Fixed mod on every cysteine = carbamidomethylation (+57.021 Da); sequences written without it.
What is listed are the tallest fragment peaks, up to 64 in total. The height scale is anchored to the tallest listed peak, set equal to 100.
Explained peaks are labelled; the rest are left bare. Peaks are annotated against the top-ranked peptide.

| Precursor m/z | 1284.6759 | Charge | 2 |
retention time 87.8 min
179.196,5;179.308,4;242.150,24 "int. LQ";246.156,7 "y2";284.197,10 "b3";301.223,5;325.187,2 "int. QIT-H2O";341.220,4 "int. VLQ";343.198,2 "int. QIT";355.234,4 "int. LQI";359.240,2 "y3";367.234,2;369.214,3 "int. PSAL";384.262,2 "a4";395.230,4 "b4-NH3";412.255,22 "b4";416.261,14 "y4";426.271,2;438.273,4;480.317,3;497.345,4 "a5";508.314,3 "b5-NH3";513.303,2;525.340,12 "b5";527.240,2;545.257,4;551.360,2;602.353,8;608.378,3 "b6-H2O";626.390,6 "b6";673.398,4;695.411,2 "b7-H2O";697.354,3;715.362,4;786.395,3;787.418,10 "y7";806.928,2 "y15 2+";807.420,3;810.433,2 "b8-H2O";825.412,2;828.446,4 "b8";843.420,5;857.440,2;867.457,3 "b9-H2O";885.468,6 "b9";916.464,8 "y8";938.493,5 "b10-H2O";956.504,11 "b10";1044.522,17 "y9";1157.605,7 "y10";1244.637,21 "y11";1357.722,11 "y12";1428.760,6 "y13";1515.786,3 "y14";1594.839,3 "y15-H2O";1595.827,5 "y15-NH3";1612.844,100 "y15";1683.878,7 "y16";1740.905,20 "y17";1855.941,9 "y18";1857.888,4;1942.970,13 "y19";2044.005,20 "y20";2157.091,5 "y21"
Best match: AVLQITSDGAPSALSIQENAWGLAR - very high, 99%
Molecular formula: C112H182N32O37
Calculated monoisotopic mass: 2567.3344 Da
Error: +1.1 ppm
Source protein: Fructose-bisphosphate aldolase (FBA1, D7FNZ9)
Protein positions: 184-208

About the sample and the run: Organism: Ectocarpus siliculosus. Experimental condition: strain: Ec32; material: histones from isolated nuclei; extract: acid-extracted histones, SDS-PAGE gel band, protease digest. Peptides were produced with trypsin as the protease. The instrument was Q Exactive HF-X, and the fragmentation method was HCD.